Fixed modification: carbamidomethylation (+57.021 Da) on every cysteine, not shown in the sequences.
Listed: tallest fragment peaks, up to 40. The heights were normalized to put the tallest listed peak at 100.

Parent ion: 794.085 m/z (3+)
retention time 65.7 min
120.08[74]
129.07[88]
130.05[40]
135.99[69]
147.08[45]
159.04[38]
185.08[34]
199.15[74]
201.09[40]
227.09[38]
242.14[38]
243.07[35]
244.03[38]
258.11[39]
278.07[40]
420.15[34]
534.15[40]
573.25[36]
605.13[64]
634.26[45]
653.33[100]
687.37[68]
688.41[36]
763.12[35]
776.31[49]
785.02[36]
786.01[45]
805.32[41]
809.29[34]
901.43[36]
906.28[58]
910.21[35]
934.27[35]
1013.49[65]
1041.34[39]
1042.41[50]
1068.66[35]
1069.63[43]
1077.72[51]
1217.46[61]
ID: ILQNDILSHEPSVESLSTAAQK (0.90)
Theoretical neutral mass: 2379.2282 Da
Bond coverage: 8 of 21
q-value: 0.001
Residues whose order the peaks leave open: N4-L7, S8-E10, P11-V13, S15-L16, S17-Q21
Peak identities: y1-18 = 129.07, a2 = 199.15, y19^2 = 1013.49, y6 = 605.13, y12 = 1217.46, y20^2 = 1077.72, y1 = 147.08, y15^2 = 786.01, y8 = 805.32, b2 = 227.09, y9 = 934.27

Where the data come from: Biological source: Exaiptasia diaphana. Protein cleavage by trypsin. Peptides were fragmented with HCD and the spectra were recorded on Orbitrap Fusion Lumos. Expect fragment mass errors of up to 0.5 m/z.